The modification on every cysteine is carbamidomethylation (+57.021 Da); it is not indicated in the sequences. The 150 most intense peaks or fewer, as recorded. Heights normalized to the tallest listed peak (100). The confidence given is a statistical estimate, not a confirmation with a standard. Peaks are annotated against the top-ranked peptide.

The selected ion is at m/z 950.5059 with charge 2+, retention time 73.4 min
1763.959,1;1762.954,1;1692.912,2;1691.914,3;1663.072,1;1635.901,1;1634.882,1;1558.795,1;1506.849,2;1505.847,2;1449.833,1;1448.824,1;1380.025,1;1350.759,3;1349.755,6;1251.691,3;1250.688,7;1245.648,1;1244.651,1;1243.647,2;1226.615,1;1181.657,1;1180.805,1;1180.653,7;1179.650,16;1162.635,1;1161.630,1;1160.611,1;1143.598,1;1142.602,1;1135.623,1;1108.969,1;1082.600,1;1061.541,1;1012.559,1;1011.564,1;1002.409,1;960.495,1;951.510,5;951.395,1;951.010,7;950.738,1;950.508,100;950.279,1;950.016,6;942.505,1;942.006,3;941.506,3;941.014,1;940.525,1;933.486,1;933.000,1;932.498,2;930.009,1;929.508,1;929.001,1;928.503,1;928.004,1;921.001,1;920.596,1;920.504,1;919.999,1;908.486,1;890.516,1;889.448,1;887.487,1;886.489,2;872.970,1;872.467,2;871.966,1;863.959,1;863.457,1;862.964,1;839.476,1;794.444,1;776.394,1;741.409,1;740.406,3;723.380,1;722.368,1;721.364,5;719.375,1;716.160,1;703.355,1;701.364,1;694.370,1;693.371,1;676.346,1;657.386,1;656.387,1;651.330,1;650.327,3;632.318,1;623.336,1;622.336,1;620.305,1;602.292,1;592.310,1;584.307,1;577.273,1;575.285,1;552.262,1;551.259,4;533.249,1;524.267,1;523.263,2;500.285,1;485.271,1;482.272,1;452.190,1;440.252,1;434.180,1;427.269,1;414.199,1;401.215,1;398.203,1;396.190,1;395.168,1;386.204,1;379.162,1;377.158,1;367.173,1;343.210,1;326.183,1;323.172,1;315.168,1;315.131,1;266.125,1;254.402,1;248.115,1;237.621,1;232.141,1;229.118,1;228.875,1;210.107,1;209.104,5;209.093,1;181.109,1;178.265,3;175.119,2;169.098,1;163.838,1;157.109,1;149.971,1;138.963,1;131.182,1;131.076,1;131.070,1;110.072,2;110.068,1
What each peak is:
* 175.119 = y1
* 343.210 = y3
* 740.406 = y8
* 839.476 = y9
* 940.525 = y10
* 1011.564 = y11
* 1082.600 = y12
* 1179.650 = y13
* 1250.688 = y14
* 1349.755 = y15
* 1448.824 = y16
* 1505.847 = y17
* 1634.882 = y18
* 1691.914 = y19
* 1762.954 = y20
* 209.104 = b2
* 266.125 = b3
* 395.168 = b4
* 452.190 = b5
* 551.259 = b6
* 650.327 = b7
* 721.364 = b8
* 889.448 = b10
* 960.495 = b11
* 1061.541 = b12
* 1160.611 = b13
* 863.457 = b20^2
* 157.109 = y1-H2O
* 326.183 = y3-NH3
* 1161.630 = y13-H2O
* 248.115 = b3-H2O
* 377.158 = b4-H2O
* 434.180 = b5-H2O
* 533.249 = b6-H2O
* 632.318 = b7-H2O
* 703.355 = b8-H2O
* 1142.602 = b13-H2O
* 181.109 = a2
* 367.173 = a4
* 523.263 = a6
* 622.336 = a7
* 693.371 = a8
* 932.498 = a11
* 941.506 = precursor-H2O^2
* 950.508 = precursor^2
* 169.098 = AP internal
* 315.131 = AGEG internal
* 398.203 = PATGA internal
* 440.252 = PAATV internal
* 110.072 = Imm-H
* 210.107 = b2 isotope
* 524.267 = a6 isotope
* 552.262 = b6 isotope
* 623.336 = a7 isotope
* 651.330 = b7 isotope
* 694.370 = a8 isotope
* 722.368 = b8 isotope
* 741.409 = y8 isotope
* 863.959 = b20^2 isotope
* 942.006 = precursor-H2O^2 isotope
* 942.505 = precursor-H2O^2 2nd isotope
* 951.010 = precursor^2 isotope
* 951.510 = precursor^2 2nd isotope
* 1012.559 = y11 isotope
* 1143.598 = b13-H2O isotope
* 1162.635 = y13-H2O isotope
* 1180.653 = y13 isotope
* 1181.657 = y13 2nd isotope
* 1251.691 = y14 isotope
* 1350.759 = y15 isotope
* 1449.833 = y16 isotope
* 1506.849 = y17 isotope
* 1692.912 = y19 isotope
* 1763.959 = y20 isotope
Proposed sequence: HAGEGVVAPAATVPATGAPAR
Reliability: 0.99
PTMs: none; Calculated mass: 1898.9963 Da; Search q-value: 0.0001; Observed mass: 1898.997 Da; Order not fixed by the main ion series: P14-A18, P19-A20

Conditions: Organism(s): Rhizobium etli CFN 42. Sample details: strain: CFN42; material: free-living cells; setting: free-living culture; time: 6 h growth; medium: minimal medium with ammonium chloride and succinate. Protease: trypsin. Instrument: LTQ, HCD.